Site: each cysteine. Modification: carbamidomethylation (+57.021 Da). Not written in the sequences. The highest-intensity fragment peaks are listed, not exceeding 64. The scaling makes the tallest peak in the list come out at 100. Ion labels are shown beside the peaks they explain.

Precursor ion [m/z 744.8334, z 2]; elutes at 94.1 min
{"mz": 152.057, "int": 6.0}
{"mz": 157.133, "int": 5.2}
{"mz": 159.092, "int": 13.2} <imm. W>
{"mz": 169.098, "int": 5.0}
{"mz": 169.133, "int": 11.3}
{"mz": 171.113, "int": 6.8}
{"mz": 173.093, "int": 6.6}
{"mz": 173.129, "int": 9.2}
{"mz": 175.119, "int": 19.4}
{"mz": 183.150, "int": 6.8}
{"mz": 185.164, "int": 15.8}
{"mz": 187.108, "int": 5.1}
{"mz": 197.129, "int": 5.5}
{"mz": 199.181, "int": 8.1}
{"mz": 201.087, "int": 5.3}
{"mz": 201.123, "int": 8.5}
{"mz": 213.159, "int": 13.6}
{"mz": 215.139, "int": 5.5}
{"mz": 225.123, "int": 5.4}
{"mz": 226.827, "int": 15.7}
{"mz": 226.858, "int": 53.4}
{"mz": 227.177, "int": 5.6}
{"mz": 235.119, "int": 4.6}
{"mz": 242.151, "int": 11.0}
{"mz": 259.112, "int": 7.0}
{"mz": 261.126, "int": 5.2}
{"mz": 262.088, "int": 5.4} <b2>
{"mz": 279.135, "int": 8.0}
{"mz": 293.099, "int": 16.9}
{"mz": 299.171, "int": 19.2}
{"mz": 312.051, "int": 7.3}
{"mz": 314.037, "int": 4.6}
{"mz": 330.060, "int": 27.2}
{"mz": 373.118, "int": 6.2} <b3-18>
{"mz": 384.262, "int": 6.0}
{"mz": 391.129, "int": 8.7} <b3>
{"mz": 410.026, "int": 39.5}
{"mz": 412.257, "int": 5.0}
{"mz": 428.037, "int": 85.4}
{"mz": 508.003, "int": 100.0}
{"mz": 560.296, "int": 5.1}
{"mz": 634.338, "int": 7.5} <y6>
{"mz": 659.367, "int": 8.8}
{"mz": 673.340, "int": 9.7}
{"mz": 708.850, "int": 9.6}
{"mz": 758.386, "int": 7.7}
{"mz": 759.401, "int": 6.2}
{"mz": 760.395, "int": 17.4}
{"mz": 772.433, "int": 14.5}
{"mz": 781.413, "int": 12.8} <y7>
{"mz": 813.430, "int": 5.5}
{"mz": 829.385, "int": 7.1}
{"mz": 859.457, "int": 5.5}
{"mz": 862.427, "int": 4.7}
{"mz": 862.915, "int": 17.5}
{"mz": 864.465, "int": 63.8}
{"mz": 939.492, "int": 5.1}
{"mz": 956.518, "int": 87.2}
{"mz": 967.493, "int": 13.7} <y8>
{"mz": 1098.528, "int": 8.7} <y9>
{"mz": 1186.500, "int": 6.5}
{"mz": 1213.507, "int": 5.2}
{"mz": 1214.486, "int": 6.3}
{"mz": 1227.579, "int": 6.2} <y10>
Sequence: CTEMWFTDGLTK
Estimated confidence: 0.90
Modifications: only the fixed ones
Monoisotopic mass: 1487.6425 Da
Error: +6.6 ppm
Intensity explained: 9%
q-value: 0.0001
Protein: Peptidyl-tRNA hydrolase (pth, P0A7D3)
Residues: 172-183
Species: Escherichia coli
Measured neutral mass: 1487.652 Da

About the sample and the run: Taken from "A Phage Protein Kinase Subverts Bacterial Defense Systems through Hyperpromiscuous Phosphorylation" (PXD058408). Species: Escherichia coli. Recorded for this sample: material: cells. Proteolysis was carried out with trypsin. Fragmented using HCD.